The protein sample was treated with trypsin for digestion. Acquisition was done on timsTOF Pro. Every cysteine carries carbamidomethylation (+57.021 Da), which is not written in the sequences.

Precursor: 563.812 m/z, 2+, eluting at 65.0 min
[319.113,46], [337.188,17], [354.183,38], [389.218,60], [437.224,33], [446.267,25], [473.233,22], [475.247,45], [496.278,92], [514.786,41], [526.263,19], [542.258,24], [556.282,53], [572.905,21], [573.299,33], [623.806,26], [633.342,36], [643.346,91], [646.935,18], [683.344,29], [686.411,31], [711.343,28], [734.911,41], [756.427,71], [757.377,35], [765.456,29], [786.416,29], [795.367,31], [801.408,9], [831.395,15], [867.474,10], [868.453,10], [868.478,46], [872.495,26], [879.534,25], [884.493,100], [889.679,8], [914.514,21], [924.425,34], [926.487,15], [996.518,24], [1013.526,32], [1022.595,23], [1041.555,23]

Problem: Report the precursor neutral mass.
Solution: The value is 1125.609 Da, the product of (m/z − 1.00728) and 2.

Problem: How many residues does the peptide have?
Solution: 9 residues long.

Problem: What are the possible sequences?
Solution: IEQLFTTFK
Reliability: 99%

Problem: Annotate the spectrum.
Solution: 884.493 y(7), 496.278 y(4), 643.346 y(5), 756.427 y(6), 389.218 internal QLF, 1013.526 y(8), 996.518 y(8)-NH3, 867.474 y(7)-NH3

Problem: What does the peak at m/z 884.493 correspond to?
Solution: m/z 884.493 corresponds to y(7), i.e. the last 7 residues (QLFTTFK), charge 1+.

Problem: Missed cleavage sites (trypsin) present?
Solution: None were missed.

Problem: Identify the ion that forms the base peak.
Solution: The peak at m/z 884.493 is the ion y(7), which here means the last 7 residues (QLFTTFK), charge 1+.